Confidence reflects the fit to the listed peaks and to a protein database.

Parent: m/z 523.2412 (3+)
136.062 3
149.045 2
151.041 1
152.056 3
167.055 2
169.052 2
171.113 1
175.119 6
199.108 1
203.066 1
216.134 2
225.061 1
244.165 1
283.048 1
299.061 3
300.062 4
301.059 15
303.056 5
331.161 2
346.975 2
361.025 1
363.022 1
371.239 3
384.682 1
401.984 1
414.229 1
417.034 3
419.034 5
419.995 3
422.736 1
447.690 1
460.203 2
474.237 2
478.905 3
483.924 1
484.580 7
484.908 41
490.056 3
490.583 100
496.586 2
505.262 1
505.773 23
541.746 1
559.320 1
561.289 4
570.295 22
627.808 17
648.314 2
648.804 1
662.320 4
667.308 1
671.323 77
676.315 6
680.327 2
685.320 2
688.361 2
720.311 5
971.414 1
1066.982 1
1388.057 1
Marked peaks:
* 175.119 = y1
* 371.239 = y3
* 559.320 = y5
* 688.361 = y6
* 422.736 = y7++
* 720.311 = y12++
* 216.134 = b2
* 331.161 = b3
* 460.203 = b4
* 505.773 = y9-H3PO4++
* 570.295 = y10-H3PO4++
* 627.808 = y11-H3PO4++
* 199.108 = b2-NH3
* 648.314 = b12-H3PO4++
* 490.583 = precursor-H3PO4+++
* 203.066 = SD internal
* 474.237 = REST internal
Suggested sequence: KSDEPS[Phospho]RESTPVR [0.98]
Modified residues: phosphorylation on S6; Formula: C60H103N20O27P; Explained intensity: 46%; Bond coverage: 9 of 12; Order not shown by the fragments: P5-S6, S9-T10, P11-V12

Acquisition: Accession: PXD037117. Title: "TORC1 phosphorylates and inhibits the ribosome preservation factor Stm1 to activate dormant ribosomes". Organisms in this study: Saccharomyces cerevisiae and Homo sapiens. Sample conditions: extract: phosphopeptides (Fe(III)-IMAC enrichment). Acquired on Orbitrap Fusion Lumos.